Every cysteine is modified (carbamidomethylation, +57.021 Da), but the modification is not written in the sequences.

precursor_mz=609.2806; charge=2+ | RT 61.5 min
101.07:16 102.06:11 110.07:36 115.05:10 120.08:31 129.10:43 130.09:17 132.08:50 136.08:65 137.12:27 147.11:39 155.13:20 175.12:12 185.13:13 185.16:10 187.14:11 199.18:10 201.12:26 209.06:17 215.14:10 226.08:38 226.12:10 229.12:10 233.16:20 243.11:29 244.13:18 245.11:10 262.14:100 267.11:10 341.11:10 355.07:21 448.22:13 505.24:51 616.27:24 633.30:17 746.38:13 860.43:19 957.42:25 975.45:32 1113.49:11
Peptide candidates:
* NQDNLQGWN(+0.98)K, probability 0.99
PTMs: deamidation on N9 | Precursor error: -0.5 ppm | Share of listed intensity explained: 51% | Cleavages seen: 8 of 9 | Organism: Homo sapiens | Neutral mass: 1216.547 Da | Order not shown by the fragments: N1-Q2
What each peak is: 147.11 = y1, 262.14 = y2, 448.22 = y3, 505.24 = y4, 633.30 = y5, 746.38 = y6, 860.43 = y7, 975.45 = y8, 243.11 = b2, 129.10 = y1-H2O, 130.09 = y1-NH3, 244.13 = y2-H2O, 245.11 = y2-NH3, 616.27 = y5-NH3, 226.08 = b2-NH3, 341.11 = b3-NH3, 101.07 = Imm-Q

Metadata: Sample from Homo sapiens. Proteins were digested with trypsin. Ions fragmented via HCD.